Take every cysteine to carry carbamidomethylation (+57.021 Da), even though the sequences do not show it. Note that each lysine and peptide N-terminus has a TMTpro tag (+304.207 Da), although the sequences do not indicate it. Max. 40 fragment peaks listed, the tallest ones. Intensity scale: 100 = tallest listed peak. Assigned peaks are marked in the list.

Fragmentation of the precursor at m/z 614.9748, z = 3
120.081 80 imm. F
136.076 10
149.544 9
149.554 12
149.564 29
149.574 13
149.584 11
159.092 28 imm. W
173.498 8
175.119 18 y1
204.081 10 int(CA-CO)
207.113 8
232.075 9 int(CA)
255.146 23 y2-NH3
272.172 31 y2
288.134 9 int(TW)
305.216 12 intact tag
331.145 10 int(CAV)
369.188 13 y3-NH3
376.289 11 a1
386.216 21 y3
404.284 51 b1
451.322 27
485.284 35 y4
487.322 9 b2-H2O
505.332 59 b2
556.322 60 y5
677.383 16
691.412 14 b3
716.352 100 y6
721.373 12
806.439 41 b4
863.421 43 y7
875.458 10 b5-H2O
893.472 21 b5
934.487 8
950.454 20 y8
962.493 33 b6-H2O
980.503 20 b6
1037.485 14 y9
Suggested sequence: VTWDSSFCAVNPR (high, 99%)
Monoisotopic mass: 1841.9055 Da; Error: -1.6 ppm; Explained intensity: 83%; Backbone bonds with an ion: 12 of 12; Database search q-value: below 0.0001; Organism: Mus musculus; Precursor neutral mass: 1841.903 Da; Order taken from the database: none

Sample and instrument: Taxonomy: Mus musculus. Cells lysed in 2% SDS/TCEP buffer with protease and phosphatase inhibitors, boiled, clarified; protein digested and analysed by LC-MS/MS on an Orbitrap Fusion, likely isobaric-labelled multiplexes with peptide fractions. Peptides were generated by digestion with trypsin. How were the spectra acquired? On Orbitrap Fusion, using HCD.